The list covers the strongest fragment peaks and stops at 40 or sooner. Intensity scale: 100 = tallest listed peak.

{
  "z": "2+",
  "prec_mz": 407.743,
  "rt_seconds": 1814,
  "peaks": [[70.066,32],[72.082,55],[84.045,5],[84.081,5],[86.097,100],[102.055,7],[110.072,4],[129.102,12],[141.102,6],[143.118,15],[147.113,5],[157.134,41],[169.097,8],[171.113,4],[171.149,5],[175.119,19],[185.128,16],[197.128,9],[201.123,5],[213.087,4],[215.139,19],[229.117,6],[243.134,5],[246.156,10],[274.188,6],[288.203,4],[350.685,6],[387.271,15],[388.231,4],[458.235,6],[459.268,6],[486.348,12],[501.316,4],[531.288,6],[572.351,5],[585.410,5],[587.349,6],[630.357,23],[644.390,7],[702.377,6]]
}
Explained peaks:
y1	175.119
y2	288.203
y3	387.271
y4	501.316
y5	630.357
b2	185.128
a2	157.134
imm V	72.082
imm E-H2O	84.045
imm L/I	86.097
imm E	102.055
Candidate: LAENVIR - 0.65 / AIVNELR - 0.10

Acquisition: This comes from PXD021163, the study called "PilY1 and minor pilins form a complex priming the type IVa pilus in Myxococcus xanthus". Derived from Myxococcus xanthus DK 1622. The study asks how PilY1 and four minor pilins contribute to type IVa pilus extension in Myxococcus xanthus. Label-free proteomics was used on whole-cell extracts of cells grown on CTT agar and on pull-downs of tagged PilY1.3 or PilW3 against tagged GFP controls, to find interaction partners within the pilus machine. Sample details: strain: DK1622 derivative. Digestion: trypsin. Acquired on Q Exactive.